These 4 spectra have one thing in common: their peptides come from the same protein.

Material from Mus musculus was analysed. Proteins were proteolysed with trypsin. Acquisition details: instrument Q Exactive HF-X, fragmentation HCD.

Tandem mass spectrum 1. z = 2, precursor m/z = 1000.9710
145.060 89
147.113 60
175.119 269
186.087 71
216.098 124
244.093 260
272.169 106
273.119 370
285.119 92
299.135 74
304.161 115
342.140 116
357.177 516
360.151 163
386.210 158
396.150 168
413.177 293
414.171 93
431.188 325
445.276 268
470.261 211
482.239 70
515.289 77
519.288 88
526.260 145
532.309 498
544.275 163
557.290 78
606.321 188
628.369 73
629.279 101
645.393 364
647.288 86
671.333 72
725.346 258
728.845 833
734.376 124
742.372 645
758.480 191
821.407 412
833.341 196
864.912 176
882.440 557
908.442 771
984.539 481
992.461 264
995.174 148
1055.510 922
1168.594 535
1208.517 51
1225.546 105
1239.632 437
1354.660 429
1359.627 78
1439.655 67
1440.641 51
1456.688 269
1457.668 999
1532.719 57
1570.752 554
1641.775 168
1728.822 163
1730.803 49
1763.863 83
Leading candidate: SGQSALCDALFSSQSSKER [0.99]
Labelled peaks:
145.060 89 b2
147.113 60 unknown
175.119 269 y1
186.087 71 internal-GQ
216.098 124 internal-QS
244.093 260 unknown
272.169 106 unknown
273.119 370 b3
285.119 92 unknown
299.135 74 unknown
304.161 115 y2
342.140 116 b4-H2O
357.177 516 unknown
360.151 163 b4
386.210 158 unknown
396.150 168 unknown
413.177 293 b5-H2O
414.171 93 unknown
431.188 325 b5
445.276 268 unknown
470.261 211 unknown
482.239 70 unknown
515.289 77 unknown
519.288 88 y4
526.260 145 b6-H2O
532.309 498 unknown
544.275 163 b6
557.290 78 unknown
606.321 188 y5
628.369 73 unknown
629.279 101 unknown
645.393 364 unknown
647.288 86 b7
671.333 72 unknown
725.346 258 unknown
728.845 833 unknown
734.376 124 y6
742.372 645 unknown
758.480 191 unknown
821.407 412 y7
833.341 196 b9
864.912 176 y16^2
882.440 557 unknown
908.442 771 y8
984.539 481 unknown
992.461 264 prec-NH3^2
995.174 148 unknown
1055.510 922 y9
1168.594 535 y10
1208.517 51 unknown
1225.546 105 unknown
1239.632 437 y11
1354.660 429 y12
1359.627 78 unknown
1439.655 67 y13-H2O
1440.641 51 y13-NH3
1456.688 269 unknown
1457.668 999 y13
1532.719 57 unknown
1570.752 554 y14
1641.775 168 y15
1728.822 163 y16
1730.803 49 unknown
1763.863 83 unknown

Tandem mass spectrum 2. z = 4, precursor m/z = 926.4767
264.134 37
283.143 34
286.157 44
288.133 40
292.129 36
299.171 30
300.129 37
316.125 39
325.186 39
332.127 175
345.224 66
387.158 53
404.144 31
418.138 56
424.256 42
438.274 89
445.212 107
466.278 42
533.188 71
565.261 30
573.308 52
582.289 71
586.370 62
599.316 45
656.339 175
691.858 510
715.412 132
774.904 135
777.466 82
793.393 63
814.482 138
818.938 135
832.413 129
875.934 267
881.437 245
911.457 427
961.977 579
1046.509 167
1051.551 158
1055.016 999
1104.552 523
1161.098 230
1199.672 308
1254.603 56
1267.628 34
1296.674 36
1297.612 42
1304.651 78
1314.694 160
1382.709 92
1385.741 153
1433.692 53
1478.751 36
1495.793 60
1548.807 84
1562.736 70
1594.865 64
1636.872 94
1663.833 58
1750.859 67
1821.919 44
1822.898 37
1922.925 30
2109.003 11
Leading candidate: AMELKPLNVSNNALVWTASDYADGEAKVEQLAVR [0.99]
Labelled peaks:
264.134 37 unknown
283.143 34 unknown
286.157 44 internal-VW
288.133 40 internal-WT
292.129 36 unknown
299.171 30 internal-NAL
300.129 37 internal-NNA
316.125 39 internal-SNN
325.186 39 internal-PLN
332.127 175 b3
345.224 66 y3
387.158 53 unknown
404.144 31 unknown
418.138 56 unknown
424.256 42 internal-PLNV
438.274 89 unknown
445.212 107 b4
466.278 42 unknown
533.188 71 unknown
565.261 30 unknown
573.308 52 b5
582.289 71 unknown
586.370 62 y5
599.316 45 b11^2
656.339 175 b12^2
691.858 510 b13^2
715.412 132 y6
774.904 135 y14^2
777.466 82 unknown
793.393 63 unknown
814.482 138 y7
818.938 135 unknown
832.413 129 y15^2
875.934 267 y16^2
881.437 245 unknown
911.457 427 y17^2
961.977 579 y18^2
1046.509 167 y19-NH3^2
1051.551 158 unknown
1055.016 999 y19^2
1104.552 523 y20^2
1161.098 230 y21^2
1199.672 308 y11
1254.603 56 unknown
1267.628 34 unknown
1296.674 36 y12-H2O
1297.612 42 unknown
1304.651 78 unknown
1314.694 160 y12
1382.709 92 b13
1385.741 153 y13
1433.692 53 unknown
1478.751 36 b14-NH3
1495.793 60 b14
1548.807 84 y14
1562.736 70 unknown
1594.865 64 b15
1636.872 94 unknown
1663.833 58 y15
1750.859 67 y16
1821.919 44 y17
1822.898 37 unknown
1922.925 30 y18
2109.003 11 y19
Probably mixed in: QYEEFYIGLEGSFGSK [z=2] - 292.13: b2 | 582.29: y6 | 881.44: y9 | 1304.65: y12 | 1433.69: y13 | 1562.74: y14

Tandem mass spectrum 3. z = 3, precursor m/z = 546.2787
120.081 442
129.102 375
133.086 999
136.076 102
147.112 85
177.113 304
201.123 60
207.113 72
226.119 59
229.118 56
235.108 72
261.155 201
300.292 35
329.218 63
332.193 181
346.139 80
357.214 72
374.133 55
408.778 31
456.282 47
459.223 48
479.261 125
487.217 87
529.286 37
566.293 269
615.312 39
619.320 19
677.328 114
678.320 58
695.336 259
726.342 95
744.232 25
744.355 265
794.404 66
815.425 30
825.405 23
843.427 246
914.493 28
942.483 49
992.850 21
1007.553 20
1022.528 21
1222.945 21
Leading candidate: (pyro)-QDFLKEVVESFANK [0.99]
Labelled peaks:
120.081 442 Imm-F
129.102 375 y1-H2O
133.086 999 unknown
136.076 102 unknown
147.112 85 y1
177.113 304 unknown
201.123 60 internal-EV-CO
207.113 72 internal-SF-CO
226.119 59 unknown
229.118 56 internal-EV
235.108 72 internal-SF
261.155 201 y2
300.292 35 unknown
329.218 63 unknown
332.193 181 y3
346.139 80 a3
357.214 72 internal-KEV
374.133 55 b3
408.778 31 unknown
456.282 47 internal-KEVV
459.223 48 a4
479.261 125 y4
487.217 87 b4
529.286 37 unknown
566.293 269 y5
615.312 39 b5
619.320 19 unknown
677.328 114 y6-H2O
678.320 58 unknown
695.336 259 y6
726.342 95 b6-H2O
744.232 25 unknown
744.355 265 b6
794.404 66 y7
815.425 30 a7
825.405 23 b7-H2O
843.427 246 b7
914.493 28 a8
942.483 49 b8
992.850 21 unknown
1007.553 20 unknown
1022.528 21 y9
1222.945 21 unknown

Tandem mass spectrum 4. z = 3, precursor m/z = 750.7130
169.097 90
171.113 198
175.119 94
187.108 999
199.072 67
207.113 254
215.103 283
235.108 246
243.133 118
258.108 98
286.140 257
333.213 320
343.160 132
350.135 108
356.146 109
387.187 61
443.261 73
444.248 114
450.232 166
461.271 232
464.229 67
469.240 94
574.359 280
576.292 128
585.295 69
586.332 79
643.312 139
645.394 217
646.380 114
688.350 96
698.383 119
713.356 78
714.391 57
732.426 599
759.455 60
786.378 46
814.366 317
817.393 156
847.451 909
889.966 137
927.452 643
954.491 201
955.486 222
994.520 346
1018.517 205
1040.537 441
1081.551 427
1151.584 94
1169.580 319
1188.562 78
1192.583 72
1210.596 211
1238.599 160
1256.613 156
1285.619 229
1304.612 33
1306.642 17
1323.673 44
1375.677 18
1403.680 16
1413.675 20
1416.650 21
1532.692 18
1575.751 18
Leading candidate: DVQEGRELLESFDSALQSVK [0.99]
Labelled peaks:
169.097 90 unknown
171.113 198 unknown
175.119 94 unknown
187.108 999 a2
199.072 67 unknown
207.113 254 internal-SF-CO
215.103 283 b2
235.108 246 internal-SF
243.133 118 internal-EL
258.108 98 internal-QE
286.140 257 unknown
333.213 320 y3
343.160 132 b3
350.135 108 internal-SFD
356.146 109 unknown
387.187 61 internal-DSAL
443.261 73 y4-H2O
444.248 114 y4-NH3
450.232 166 unknown
461.271 232 y4
464.229 67 b8^2
469.240 94 unknown
574.359 280 y5
576.292 128 b10-H2O^2
585.295 69 b10^2
586.332 79 unknown
643.312 139 unknown
645.394 217 y6
646.380 114 unknown
688.350 96 unknown
698.383 119 unknown
713.356 78 unknown
714.391 57 unknown
732.426 599 y7
759.455 60 unknown
786.378 46 a7
814.366 317 b7
817.393 156 unknown
847.451 909 y8
889.966 137 y16^2
927.452 643 b8
954.491 201 y17^2
955.486 222 unknown
994.520 346 y9
1018.517 205 y18^2
1040.537 441 b9
1081.551 427 y10
1151.584 94 unknown
1169.580 319 b10
1188.562 78 unknown
1192.583 72 y11-H2O
1210.596 211 y11
1238.599 160 b11-H2O
1256.613 156 b11
1285.619 229 unknown
1304.612 33 unknown
1306.642 17 y12-NH3
1323.673 44 y12
1375.677 18 a12
1403.680 16 b12
1413.675 20 unknown
1416.650 21 unknown
1532.692 18 unknown
1575.751 18 unknown
Probably mixed in: GLDFPAIQHVINYDMPEEIENYVHR [z=4] - 171.11: b2 | 175.12: y1 | 286.14: b3 | 688.35: y5 | 817.39: y6 | 1188.56: y9 | 1285.62: y10 | 1416.65: y11

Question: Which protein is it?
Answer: E3 SUMO-protein ligase RanBP2 (Ranbp2, Q9ERU9).